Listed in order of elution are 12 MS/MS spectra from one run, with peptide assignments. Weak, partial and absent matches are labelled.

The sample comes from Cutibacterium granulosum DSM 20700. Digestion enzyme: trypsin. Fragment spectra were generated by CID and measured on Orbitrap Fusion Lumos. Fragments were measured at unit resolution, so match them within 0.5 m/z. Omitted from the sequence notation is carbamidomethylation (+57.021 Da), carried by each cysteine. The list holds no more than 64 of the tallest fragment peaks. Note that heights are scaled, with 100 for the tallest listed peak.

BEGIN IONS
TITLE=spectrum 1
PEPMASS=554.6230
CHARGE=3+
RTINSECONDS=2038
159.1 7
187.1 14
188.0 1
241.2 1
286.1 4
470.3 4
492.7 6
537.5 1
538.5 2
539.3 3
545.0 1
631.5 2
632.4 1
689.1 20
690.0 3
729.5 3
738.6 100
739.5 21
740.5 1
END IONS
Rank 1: SVVN(deam)TSYQGNIHLTK
Confidence: 45%
Alternatives: SVVNTSYQGN(deam)IHLTK, probability 25%; SVVNTSYQ(deam)GNIHLTK, probability 15%
Localization is not certain.
Interpreted peaks, assuming the first: y12²⁺ at 689.1; y13²⁺ at 738.6; y13³⁺ at 492.7; b2 at 187.1; b3 at 286.1; y13-H2O²⁺ at 729.5; a2 at 159.1

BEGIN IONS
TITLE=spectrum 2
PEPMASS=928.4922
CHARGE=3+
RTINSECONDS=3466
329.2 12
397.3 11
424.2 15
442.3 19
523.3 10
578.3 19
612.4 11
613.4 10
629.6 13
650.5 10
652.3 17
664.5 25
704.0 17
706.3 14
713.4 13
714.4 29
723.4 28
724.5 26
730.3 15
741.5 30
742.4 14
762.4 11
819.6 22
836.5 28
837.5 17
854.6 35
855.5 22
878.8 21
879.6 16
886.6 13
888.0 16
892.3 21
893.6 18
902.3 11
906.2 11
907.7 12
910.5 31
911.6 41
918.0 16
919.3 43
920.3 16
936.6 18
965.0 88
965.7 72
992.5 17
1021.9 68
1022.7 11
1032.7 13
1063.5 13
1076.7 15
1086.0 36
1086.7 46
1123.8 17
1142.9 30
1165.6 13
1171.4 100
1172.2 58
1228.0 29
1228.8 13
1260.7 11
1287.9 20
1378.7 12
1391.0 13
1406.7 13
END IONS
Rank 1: SLGAIGLEIGPISDVTPVPHN(deam)GCRPPK via the M+1 peak
Confidence: 90%
Modifications: deamidation on N21
Protein match: Small ribosomal subunit protein uS11 (rpsK, U1G9K7)
Species: Cutibacterium granulosum
Interpreted peaks: y6 at 714.4; y9 at 1063.5; y16²⁺ at 888.0; y17²⁺ at 936.6; y18²⁺ at 965.0; y19²⁺ at 1021.9; y20²⁺ at 1086.0; y21²⁺ at 1142.9; y22²⁺ at 1171.4; y23²⁺ at 1228.0; b4 at 329.2; b5 at 442.3; b7 at 612.4; b8 at 741.5; b9 at 854.6; b10 at 911.6; b5-H2O at 424.2; b8-H2O at 723.4; b9-H2O at 836.5; a8 at 713.4; b16²⁺ or y21³⁺ at 762.4; b8+i at 742.4; b9-H2O+i at 837.5; b9+i at 855.5

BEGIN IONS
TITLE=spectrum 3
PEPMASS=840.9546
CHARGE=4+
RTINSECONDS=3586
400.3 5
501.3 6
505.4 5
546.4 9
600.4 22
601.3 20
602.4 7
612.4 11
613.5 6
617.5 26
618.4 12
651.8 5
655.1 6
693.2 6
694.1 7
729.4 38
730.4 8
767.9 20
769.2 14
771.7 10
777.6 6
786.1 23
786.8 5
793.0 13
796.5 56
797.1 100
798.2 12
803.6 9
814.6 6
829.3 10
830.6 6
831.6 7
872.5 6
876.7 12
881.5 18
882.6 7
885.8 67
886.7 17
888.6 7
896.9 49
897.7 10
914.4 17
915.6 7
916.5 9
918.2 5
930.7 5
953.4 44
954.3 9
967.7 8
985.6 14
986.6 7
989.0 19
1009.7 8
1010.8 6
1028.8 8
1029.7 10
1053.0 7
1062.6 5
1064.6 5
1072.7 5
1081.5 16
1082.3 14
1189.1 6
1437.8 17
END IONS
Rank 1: RYIIAPDGVSQGQAILSGPEADIKPGN(deam)NLPLR
Confidence: 55%
Alternatives: RYIIAPDGVSQGQAILSGPEADIKPGNN(deam)LPLR, probability 35%
Localization is not certain.
Interpreted peaks, assuming the first: y5 at 612.4; y8 at 881.5; y9 at 1009.7; y9²⁺ at 505.4; y12²⁺ at 655.1; y13 at 1437.8; y14²⁺ at 767.9; y15²⁺ at 796.5; y17²⁺ at 896.9; y18²⁺ at 953.4; y19²⁺ at 989.0; y21²⁺ at 1081.5; y23³⁺ at 793.0; b4 at 546.4; b5 at 617.5; b9 at 985.6; b10 at 1072.7; b14²⁺ at 729.4; b17²⁺ at 885.8; b18²⁺ at 914.4; b21²⁺ at 1062.6; b5-NH3 at 600.4; b17-H2O²⁺ at 876.7; b5+i at 618.4; y8+i at 882.6; b9+i at 986.6; y9+i at 1010.8

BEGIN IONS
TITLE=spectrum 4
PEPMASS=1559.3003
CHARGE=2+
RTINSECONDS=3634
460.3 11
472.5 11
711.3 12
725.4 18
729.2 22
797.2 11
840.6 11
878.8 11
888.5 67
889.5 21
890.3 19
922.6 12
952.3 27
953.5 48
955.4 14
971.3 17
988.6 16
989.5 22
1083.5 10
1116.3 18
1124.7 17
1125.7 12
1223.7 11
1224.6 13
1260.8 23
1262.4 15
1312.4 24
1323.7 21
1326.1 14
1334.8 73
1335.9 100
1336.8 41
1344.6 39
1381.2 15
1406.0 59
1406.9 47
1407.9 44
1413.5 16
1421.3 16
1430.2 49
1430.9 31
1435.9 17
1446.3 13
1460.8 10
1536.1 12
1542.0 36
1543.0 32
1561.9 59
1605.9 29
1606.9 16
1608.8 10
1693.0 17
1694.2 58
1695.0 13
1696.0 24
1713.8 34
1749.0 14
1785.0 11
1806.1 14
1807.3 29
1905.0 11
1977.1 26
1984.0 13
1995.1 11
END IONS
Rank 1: EMPNAQ(deam)GGTTPGGIISAEAPIHVSNVQLVTK
Confidence: 55%
Alternatives: EMPN(deam)AQGGTTPGGIISAEAPIHVSNVQLVTK, probability 40%
Localization is not certain.
Protein match: Large ribosomal subunit protein uL24 (rplX, U1F7Y2)
Species: Cutibacterium granulosum
Interpreted peaks, assuming the first: y4 at 460.3; y8 at 888.5; y10 at 1124.7; y12 at 1334.8; y13 at 1406.0; y15 at 1605.9; y16 at 1693.0; y17 at 1806.1; y19²⁺ at 988.6; y22²⁺ at 1116.3; y25²⁺ at 1223.7; y27²⁺ at 1323.7; b7 at 729.2; b14 at 1312.4; b29²⁺ at 1435.9; b7-H2O at 711.3; b10-NH3 at 971.3; y8+i at 889.5; y10+i at 1125.7; y13+i at 1406.9; y15+i at 1606.9

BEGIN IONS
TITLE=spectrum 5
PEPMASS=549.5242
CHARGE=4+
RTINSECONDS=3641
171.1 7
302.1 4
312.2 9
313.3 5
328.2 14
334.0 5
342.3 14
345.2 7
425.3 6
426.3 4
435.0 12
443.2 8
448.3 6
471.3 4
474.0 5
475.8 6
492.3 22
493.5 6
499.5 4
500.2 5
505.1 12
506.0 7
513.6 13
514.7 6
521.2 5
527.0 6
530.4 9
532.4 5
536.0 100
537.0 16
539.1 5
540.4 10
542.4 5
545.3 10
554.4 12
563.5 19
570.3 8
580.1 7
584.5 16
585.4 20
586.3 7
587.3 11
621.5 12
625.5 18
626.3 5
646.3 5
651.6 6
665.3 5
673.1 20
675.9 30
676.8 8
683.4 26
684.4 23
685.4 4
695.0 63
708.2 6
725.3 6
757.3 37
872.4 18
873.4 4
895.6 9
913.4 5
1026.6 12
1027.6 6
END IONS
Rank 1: LGYLHVPDMVSN(deam)GWAELHR
Confidence: 95%
Modifications: deamidation on N12
Error: +2.2 ppm
Interpreted peaks: y2 at 312.2; y3 at 425.3; y4 at 554.4; y5 at 625.5; y7²⁺ at 435.0; y8²⁺ at 492.3; y9²⁺ at 536.0; y10²⁺ at 585.4; y13²⁺ at 757.3; y16³⁺ at 621.5; y17³⁺ at 675.9; y18³⁺ at 695.0; b2 at 171.1; b5 at 584.5; b6 at 683.4; b6²⁺ at 342.3; b8 at 895.6; b8²⁺ at 448.3; b9 at 1026.6; b10²⁺ at 563.5; b9-H2O²⁺ or y13³⁺ at 505.1; p-H2O⁴⁺ at 545.3; y5+i at 626.3; b9+i at 1027.6

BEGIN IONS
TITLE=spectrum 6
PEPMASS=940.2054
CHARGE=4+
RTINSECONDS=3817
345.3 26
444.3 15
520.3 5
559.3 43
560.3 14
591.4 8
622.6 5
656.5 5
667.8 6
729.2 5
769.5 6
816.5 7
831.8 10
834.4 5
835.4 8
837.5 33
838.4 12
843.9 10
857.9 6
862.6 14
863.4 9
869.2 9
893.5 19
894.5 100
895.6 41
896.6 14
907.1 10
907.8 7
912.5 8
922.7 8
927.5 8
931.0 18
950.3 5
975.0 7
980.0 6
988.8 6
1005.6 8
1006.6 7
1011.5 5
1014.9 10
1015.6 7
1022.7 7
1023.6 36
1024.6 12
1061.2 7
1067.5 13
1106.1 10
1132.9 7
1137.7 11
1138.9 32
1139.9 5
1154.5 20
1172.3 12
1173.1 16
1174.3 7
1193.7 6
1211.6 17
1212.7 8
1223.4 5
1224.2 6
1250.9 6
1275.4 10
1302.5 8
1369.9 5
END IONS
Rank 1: TLDEYFPNKVHQQIVSEPFATTGMEGN(deam)YDVVAR via the M+1 peak
Confidence: 75%
Alternatives: TLDEYFPN(deam)KVHQQIVSEPFATTGMEGN(deam)YDVVAR, probability 5%
Interpreted peaks, assuming the first: y3 at 345.3; y4 at 444.3; y5 at 559.3; y7 at 837.5; y8 at 894.5; y9 at 1023.6; y10 at 1154.5; y11 at 1211.6; y15²⁺ at 816.5; y19²⁺ at 1022.7; b6 at 769.5; b15²⁺ at 907.1; b17²⁺ at 1014.9; b20²⁺ at 1173.1; b21²⁺ at 1223.4; b23²⁺ at 1302.5; y11-H2O at 1193.7; y5+i at 560.3; y7+i at 838.4; y8+i at 895.6; y9+i at 1024.6; y11+i at 1212.7

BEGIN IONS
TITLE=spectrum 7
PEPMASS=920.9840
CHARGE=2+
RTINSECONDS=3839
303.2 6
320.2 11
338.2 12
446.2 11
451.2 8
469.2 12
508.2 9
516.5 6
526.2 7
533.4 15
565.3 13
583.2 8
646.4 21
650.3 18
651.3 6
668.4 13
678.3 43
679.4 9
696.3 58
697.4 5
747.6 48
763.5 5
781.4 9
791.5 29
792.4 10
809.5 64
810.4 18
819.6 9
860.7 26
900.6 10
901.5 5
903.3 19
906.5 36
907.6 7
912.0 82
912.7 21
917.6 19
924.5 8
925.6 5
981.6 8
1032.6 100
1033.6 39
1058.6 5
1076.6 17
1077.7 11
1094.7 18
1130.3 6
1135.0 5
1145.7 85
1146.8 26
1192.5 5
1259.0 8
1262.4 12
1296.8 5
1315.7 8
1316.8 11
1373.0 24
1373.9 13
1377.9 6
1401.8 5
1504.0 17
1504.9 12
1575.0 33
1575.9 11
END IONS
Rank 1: EHAMGGIIN(deam)GITLSGLTR
Confidence: 99%
Modifications: deamidation on N9
Error: +1.2 ppm
Interpreted peaks: y4 at 446.2; y5 at 533.4; y7 at 747.6; y8 at 860.7; y9 at 917.6; y10 at 1032.6; y11 at 1145.7; y12 at 1259.0; y14 at 1373.0; y15 at 1504.0; y16 at 1575.0; b3 at 338.2; b4 at 469.2; b5 at 526.2; b7 at 696.3; b8 at 809.5; b9 at 924.5; b10 at 981.6; b11 at 1094.7; y9-NH3 at 900.6; b3-H2O at 320.2; b5-H2O at 508.2; b6-H2O at 565.3; b8-H2O at 791.5; b9-H2O at 906.5; b11-H2O at 1076.6; b14-H2O at 1377.9; a7 at 668.4; b7-H2O or y14-H2O²⁺ at 678.3; p-H2O²⁺ at 912.0; b7+i at 697.4; b8-H2O+i at 792.4; b8+i at 810.4; y9-NH3+i at 901.5; b9+i at 925.6; y10+i at 1033.6; b11-H2O+i at 1077.7; y11+i at 1146.8; y14+i at 1373.9; y15+i at 1504.9; y16+i at 1575.9

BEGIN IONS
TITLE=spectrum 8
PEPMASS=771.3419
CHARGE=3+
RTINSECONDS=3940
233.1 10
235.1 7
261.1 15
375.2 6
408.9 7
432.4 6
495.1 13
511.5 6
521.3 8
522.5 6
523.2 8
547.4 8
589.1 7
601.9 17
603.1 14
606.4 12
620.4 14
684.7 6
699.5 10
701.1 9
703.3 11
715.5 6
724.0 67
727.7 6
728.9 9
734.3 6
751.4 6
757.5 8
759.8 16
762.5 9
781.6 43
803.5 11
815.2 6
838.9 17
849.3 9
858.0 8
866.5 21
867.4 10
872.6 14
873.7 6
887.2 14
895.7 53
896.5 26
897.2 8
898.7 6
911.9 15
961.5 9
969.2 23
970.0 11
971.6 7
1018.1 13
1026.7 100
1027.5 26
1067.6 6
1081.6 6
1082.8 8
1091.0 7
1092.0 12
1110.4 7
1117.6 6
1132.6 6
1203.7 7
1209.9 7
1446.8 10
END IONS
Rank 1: MENFNN(deam)DPFACVDHVGFAVK
Confidence: 75%
Alternatives: MENFN(deam)NDPFACVDHVGFAVK, probability 15%; MEN(deam)FNNDPFACVDHVGFAVK, probability 10%
Localization is not certain.
Protein match: Methylmalonyl-CoA epimerase (H641_01898, U1FEA6)
Species: Cutibacterium granulosum
Interpreted peaks, assuming the first: y5 at 521.3; y6 at 620.4; y7 at 757.5; y8 at 872.6; y9 at 971.6; y11²⁺ at 601.9; y13 at 1446.8; y13²⁺ at 724.0; y14²⁺ at 781.6; y15²⁺ at 838.9; y16²⁺ at 895.7; y18²⁺ at 1026.7; y19²⁺ at 1091.0; b2 at 261.1; b3 at 375.2; b6 at 751.4; b7 at 866.5; b9 at 1110.4; b6-NH3 at 734.3; b7-NH3 at 849.3; a2 or y4²⁺ at 233.1; y16-H2O²⁺ or b15-H2O²⁺ at 887.2; b7+i at 867.4; y8+i at 873.7

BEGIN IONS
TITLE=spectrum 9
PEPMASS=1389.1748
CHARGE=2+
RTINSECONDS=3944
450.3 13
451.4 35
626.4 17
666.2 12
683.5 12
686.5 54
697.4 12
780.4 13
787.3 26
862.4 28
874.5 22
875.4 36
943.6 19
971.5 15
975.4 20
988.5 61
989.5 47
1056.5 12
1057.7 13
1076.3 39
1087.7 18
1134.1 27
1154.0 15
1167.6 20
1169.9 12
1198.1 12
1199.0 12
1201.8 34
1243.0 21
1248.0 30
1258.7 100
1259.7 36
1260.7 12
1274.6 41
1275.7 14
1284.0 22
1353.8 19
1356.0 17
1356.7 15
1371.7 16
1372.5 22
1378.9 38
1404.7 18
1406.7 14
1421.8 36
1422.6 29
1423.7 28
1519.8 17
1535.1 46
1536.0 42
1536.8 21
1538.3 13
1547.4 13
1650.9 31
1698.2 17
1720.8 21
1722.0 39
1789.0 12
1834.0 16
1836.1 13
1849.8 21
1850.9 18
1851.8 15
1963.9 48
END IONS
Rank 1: LGVIGAN(deam)GMIEADIYGNVN(deam)STHVMGSR
Confidence: 50%
Alternatives: LGVIGAN(deam)GMIEADIYGN(deam)VNSTHVMGSR, probability 40%; LGVIGAN(deam)GMIEADIYGNVNSTHVMGSR via the M+1 peak, probability 10%
Interpreted peaks, assuming the first: y4 at 450.3; y6 at 686.5; y7 at 787.3; y8 at 874.5; y15 at 1650.9; y16 at 1722.0; y18 at 1963.9; y21²⁺ at 1134.1; y22²⁺ at 1169.9; y23²⁺ at 1198.1; b7 at 626.4; b8 at 683.5; b11 at 1056.5; b14 at 1356.0; b18 at 1789.0; b25²⁺ at 1258.7; y9-H2O at 971.5; y13-H2O at 1404.7

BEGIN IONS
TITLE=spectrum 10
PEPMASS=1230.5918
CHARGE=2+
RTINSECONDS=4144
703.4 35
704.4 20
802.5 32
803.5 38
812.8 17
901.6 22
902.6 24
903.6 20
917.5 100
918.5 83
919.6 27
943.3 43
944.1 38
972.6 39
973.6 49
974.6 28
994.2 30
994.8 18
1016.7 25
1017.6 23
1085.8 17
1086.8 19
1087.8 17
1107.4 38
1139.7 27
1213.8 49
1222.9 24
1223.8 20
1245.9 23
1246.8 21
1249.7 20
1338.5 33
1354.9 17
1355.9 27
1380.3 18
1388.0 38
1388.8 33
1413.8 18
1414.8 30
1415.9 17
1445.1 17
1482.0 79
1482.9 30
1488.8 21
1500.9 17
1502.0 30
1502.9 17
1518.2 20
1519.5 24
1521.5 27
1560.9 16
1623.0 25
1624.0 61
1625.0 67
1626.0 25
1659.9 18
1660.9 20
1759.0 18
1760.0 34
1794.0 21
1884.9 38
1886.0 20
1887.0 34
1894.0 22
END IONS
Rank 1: GQSSNDTFPTAMHIAVVTAIN(deam)ER
Confidence: 35%
Alternatives: GQSSN(deam)DTFPTAMHIAVVTAINER, probability 10%; GQ(deam)SSNDTFPTAMHIAVVTAINER, probability 5%
Localization is not certain.
Interpreted peaks, assuming the first: y7 at 803.5; y8 at 902.6; y9 at 973.6; y10 at 1086.8; y12 at 1354.9; y15 at 1624.0; y15²⁺ at 812.8; y18²⁺ at 994.2; y20-H2O²⁺ at 1085.8; b9-NH3 at 917.5; y9+i at 974.6; y15+i at 1625.0

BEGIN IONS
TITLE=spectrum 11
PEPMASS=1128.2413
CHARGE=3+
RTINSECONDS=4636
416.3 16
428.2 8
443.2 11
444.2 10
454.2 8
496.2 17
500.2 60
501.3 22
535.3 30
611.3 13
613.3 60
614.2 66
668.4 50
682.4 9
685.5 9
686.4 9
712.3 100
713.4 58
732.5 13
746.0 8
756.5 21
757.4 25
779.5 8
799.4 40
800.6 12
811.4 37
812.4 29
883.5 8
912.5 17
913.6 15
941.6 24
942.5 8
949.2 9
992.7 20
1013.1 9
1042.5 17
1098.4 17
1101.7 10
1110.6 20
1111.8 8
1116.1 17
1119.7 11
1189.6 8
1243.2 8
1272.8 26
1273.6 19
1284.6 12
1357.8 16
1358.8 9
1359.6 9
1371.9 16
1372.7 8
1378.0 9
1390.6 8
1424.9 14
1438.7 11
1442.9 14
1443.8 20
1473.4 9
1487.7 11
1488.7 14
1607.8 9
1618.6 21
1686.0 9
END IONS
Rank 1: KDAGYPPLVTPSSQIVGTQAVFNVLMGN(deam)GEYK via the M+1 peak
Confidence: 85%
Modifications: deamidation on N28
Protein match: Oxaloacetate decarboxylase (H641_04583, U1FCV3)
Species: Cutibacterium granulosum
Interpreted peaks: y4 at 496.2; y5 at 611.3; y6 at 668.4; y7 at 799.4; y8 at 912.5; y11 at 1272.8; y13 at 1442.9; b5 at 535.3; b9 at 941.6; b10 at 1042.5; b26²⁺ at 1357.8; b28²⁺ at 1443.8; b12²⁺ or b6-H2O at 614.2; b7-NH3 or b14-H2O²⁺ at 712.3; b31²⁺ or y31-H2O²⁺ at 1618.6; y7+i at 800.6; b9+i at 942.5; y11+i at 1273.6

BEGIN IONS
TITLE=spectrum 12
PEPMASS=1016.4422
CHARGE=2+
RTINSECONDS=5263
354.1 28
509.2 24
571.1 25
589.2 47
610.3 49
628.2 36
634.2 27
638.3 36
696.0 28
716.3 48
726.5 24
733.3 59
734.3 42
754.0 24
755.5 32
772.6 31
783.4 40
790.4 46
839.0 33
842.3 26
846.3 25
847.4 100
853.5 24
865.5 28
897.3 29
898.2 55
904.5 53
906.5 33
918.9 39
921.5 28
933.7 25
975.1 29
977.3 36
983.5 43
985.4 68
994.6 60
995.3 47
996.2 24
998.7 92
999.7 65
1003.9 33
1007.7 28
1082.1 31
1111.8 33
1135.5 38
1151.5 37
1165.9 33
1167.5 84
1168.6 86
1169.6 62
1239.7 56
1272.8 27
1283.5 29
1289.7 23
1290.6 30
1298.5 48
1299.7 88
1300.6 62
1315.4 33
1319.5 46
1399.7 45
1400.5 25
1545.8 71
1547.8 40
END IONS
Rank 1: NVDGTFVMGVN(deam)DGDYDNAK
Confidence: 30%
Alternatives: NVDGTFVMGVNDGDYDN(deam)AK, probability 25%; NVDGTFVMGVNDGDYDNAK via the M+1 peak, probability 5%
Interpreted peaks, assuming the first: y5 at 610.3; y8 at 897.3; y11 at 1168.6; y12 at 1299.7; y14 at 1545.8; b6 at 634.2; b7 at 733.3; b9 at 921.5; b11 at 1135.5; b8-H2O at 846.3; b13-H2O at 1289.7; p-H2O²⁺ at 1007.7; y11+i at 1169.6; y12+i at 1300.6